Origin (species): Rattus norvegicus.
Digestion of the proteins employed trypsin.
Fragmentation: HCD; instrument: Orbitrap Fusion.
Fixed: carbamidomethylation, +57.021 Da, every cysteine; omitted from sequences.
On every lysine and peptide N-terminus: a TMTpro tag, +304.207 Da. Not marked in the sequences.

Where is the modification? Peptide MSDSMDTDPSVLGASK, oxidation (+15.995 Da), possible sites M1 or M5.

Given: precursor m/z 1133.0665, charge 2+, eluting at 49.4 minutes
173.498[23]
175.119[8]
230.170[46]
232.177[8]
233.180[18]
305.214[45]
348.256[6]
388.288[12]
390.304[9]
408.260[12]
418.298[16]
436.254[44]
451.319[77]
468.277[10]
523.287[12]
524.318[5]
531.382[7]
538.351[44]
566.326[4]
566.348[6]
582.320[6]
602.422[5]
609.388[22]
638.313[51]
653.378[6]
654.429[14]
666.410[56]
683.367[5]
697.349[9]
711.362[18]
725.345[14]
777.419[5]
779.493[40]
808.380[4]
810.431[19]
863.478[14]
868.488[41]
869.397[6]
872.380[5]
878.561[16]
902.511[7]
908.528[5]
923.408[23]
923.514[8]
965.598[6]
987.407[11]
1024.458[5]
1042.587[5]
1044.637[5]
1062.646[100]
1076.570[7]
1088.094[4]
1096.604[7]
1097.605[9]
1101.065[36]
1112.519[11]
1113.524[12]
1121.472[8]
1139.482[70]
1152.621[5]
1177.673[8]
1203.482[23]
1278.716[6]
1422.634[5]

Result: site M5, MSDSM[+15.9949]DTDPSVLGASK. Ion(s) b1 at 436.254, b3 at 638.313 and b4 at 725.345: match for M5, no match for M1.

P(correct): 99%
Assigned peaks: 1062.646: y8; 451.319: y1; 1139.482: b8-CH4SO; 666.410: y4; 638.313: b3; 305.214: cleaved tag; 538.351: y2; 436.254: b1; 779.493: y5; 1101.065: precursor-CH4SO++; 1203.482: b8; 923.408: b6-CH4SO; 609.388: y3; 878.561: y6; 725.345: b4; 408.260: a1; 523.287: b2; 987.407: b6; 697.349: a4; 1177.673: y9; 1278.716: y10; 965.598: y7; 1024.458: b7-CH4SO; 872.380: b5; 1044.637: y8-H2O; 1422.634: b11-CH4SO; 808.380: b5-CH4SO